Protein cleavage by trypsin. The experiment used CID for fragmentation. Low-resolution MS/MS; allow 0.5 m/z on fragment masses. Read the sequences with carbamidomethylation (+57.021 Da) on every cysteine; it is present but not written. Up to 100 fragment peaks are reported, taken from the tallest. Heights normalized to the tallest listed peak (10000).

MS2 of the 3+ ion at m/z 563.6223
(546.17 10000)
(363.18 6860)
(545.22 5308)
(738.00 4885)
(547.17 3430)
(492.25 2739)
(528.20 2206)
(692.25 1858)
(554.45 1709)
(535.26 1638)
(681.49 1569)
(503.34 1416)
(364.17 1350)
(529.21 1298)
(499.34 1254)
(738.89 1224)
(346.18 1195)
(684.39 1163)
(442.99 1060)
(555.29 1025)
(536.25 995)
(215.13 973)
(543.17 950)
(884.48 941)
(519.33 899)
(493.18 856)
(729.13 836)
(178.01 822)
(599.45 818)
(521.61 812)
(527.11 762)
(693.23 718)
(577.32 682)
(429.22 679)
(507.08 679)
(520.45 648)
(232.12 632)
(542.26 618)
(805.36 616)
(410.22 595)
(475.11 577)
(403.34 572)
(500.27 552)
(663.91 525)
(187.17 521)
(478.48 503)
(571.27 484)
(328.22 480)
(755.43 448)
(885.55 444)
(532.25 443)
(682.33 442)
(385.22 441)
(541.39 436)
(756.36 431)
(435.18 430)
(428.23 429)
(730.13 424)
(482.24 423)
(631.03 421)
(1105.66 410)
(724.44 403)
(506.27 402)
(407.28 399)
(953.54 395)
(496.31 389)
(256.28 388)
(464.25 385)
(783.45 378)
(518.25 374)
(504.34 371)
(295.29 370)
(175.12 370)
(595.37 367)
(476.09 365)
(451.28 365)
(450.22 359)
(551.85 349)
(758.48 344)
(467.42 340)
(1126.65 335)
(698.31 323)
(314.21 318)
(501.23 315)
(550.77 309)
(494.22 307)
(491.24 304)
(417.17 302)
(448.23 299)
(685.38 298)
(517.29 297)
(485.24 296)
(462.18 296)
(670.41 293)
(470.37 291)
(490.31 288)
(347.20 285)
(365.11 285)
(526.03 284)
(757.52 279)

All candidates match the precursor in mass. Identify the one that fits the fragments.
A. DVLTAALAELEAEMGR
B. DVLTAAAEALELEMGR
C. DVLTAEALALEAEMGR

A = DVLTAALAELEAEMGR.

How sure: 0.99
Explained peaks:
y(1) 175.12
b(2) 215.13
y(2) 232.12
b(3) 328.22
y(3)-NH3 346.18
y(3) 363.18
y(3) isotope 364.17
b(4) 429.22
b(9)++ 442.99
b(5)-H2O 482.24
y(4) 492.25
y(4) isotope 493.18
b(10)++ 499.34
y(9)++ 503.34
y(5)-H2O 545.22
y(5)-NH3 546.17
y(5)-NH3 isotope 547.17
b(6) 571.27
y(11)++ 595.37
b(12)++ 599.45
y(13)++ 681.49
b(7) 684.39
b(7) isotope 685.38
y(6) 692.25
y(6) isotope 693.23
y(14)++ 738.00
b(8) 755.43
y(7) 805.36
b(9) 884.48
b(9) isotope 885.55
b(11) 1126.65